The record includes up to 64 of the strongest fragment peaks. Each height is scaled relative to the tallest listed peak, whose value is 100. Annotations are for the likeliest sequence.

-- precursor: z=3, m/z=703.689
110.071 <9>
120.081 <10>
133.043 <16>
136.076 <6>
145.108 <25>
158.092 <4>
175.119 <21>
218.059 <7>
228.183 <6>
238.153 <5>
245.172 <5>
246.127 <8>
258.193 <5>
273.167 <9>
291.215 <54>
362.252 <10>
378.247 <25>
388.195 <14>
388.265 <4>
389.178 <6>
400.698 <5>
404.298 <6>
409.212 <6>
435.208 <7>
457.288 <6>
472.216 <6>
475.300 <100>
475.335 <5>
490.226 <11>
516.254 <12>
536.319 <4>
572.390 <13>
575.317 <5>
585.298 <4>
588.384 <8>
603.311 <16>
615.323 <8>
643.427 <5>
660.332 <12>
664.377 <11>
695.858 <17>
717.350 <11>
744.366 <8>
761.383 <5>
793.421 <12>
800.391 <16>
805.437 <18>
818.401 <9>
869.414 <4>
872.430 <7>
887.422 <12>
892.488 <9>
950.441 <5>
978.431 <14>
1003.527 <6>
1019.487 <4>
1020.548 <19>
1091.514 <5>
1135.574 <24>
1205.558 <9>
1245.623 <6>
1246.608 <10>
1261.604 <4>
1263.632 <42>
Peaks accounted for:
- 291.215: y1
- 378.247: y2
- 475.300: y3
- 238.153: y3++
- 588.384: y4
- 805.437: y6
- 389.178: b2
- 490.226: b3
- 603.311: b4
- 660.332: b5
- 717.350: b6
- 818.401: b7
- 978.431: b8
- 1091.514: b9
- 1205.558: b10
- 457.288: y3-H2O
- 472.216: b3-H2O
- 585.298: b4-H2O
- 800.391: b7-H2O
- 575.317: a4
- 950.441: a8
- 218.059: internal GC[Carbamidomethyl]
- 133.043: immonium C(cam)
- 145.108: whole tag
Best match: [iTRAQ4plex]-N[Deamidated]ETLGGTC[Carbamidomethyl]LNVGC[Carbamidomethyl]IPSK[iTRAQ4plex]
Match probability: 95%
Monoisotopic mass: 2108.0486 Da | Intensity explained: 50% | Cleavages seen: 14 of 16 | Taxon: Mus musculus | Neutral mass: 2108.045 Da | Order taken from the database: N1-E2, G12-C13

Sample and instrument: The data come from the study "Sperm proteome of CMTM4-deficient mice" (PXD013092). The sample is from Mus musculus. Recorded for this sample: material: sperm; itraq mix: Cmtm4 knockout and wild type. The digesting enzyme was trypsin. MS used: Q Exactive.